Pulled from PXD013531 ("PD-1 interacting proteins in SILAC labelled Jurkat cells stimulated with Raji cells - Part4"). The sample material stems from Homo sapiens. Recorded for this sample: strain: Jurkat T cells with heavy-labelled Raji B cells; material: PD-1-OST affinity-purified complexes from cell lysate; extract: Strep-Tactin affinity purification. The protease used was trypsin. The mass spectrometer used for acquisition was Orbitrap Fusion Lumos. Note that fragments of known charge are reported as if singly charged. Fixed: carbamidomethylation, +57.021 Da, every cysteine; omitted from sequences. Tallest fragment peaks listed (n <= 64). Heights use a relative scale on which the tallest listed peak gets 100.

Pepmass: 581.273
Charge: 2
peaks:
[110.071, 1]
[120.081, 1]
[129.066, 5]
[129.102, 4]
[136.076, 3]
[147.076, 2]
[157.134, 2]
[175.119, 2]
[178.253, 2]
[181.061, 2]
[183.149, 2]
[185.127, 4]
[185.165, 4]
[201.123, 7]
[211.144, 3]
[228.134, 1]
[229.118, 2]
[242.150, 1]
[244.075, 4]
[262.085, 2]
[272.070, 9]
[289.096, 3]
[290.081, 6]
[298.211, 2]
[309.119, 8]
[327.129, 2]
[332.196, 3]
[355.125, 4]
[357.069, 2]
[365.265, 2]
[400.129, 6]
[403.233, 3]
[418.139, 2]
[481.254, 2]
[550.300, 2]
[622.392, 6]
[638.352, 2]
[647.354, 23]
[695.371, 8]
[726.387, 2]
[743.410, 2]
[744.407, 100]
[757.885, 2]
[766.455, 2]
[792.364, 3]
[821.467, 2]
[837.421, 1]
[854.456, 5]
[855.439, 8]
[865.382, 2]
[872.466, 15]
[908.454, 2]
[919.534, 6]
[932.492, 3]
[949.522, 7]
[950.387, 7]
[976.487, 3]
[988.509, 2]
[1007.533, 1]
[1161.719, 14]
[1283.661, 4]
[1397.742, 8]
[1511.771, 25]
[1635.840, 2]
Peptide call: ECQPPFAFR(+10.01) 0.99
Elemental formula: C46[13C]6H74N10[15N]4O14S
Monoisotopic mass: 1160.5312 Da
Intensity explained: 50%
Backbone bonds with an ion: 7 of 8
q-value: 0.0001
Source protein: Integrin beta-2 (ITGB2, P05107)
Protein positions: 197-205
Organism: Homo sapiens
Precursor neutral mass: 1160.531 Da
Annotated peaks:
744.407 → y6
647.354 → y5
872.466 → y7
272.070 → b2-18
855.439 → y7-17
290.081 → b2
400.129 → b3-18
185.127 → y1
403.233 → y3
332.196 → y2
289.096 → int CQ
550.300 → y4
418.139 → b3
262.085 → a2
120.081 → imm F